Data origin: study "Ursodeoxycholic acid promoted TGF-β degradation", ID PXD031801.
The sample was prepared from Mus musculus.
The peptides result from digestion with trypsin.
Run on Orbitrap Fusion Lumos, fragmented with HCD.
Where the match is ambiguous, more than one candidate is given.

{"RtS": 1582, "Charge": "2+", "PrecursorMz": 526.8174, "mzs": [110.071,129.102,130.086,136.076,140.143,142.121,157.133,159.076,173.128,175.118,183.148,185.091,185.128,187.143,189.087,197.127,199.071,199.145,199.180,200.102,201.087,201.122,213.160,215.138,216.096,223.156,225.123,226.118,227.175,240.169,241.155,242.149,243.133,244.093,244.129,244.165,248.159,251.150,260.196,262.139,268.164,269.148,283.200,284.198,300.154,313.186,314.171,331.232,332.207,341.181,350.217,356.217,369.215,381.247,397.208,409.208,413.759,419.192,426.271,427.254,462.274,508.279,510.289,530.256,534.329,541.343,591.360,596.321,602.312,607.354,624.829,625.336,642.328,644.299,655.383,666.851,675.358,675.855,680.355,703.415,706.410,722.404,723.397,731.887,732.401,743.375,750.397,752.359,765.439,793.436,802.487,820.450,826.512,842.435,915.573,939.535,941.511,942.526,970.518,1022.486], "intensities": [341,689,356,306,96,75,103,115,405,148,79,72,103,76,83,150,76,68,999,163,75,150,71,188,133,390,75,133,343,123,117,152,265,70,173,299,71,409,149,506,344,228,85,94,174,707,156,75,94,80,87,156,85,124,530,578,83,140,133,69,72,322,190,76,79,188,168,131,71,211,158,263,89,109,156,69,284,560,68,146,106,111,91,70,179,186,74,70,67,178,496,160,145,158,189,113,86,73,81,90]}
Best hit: HLVLQMALK
Match confidence: almost certain, 99%
PTMs: none; Formula: C48H85N13O11S; Calculated monoisotopic mass: 1051.6212 Da; Precursor error: -0.9 ppm; Protein: High affinity 3',5'-cyclic-AMP phosphodiesterase 7A (Pde7a, P70453); Position in protein: 325-333; Organism: Mus musculus; Precursor neutral mass: 1051.620 Da
Peak assignments:
| m/z | ion |
|---|---|
| 110.07 | imm H |
| 129.10 | y1-H2O |
| 130.09 | y1-NH3 |
| 223.16 | a2 |
| 251.15 | b2 |
| 260.20 | y2 |
| 331.23 | y3 |
| 332.21 | b3-H2O |
| 350.22 | b3 |
| 462.27 | y4 |
| 591.36 | b5 |
| 703.42 | y6 |
| 722.40 | b6 |
| 765.44 | a7 |
| 793.44 | b7 |
| 802.49 | y7 |
| 915.57 | y8 |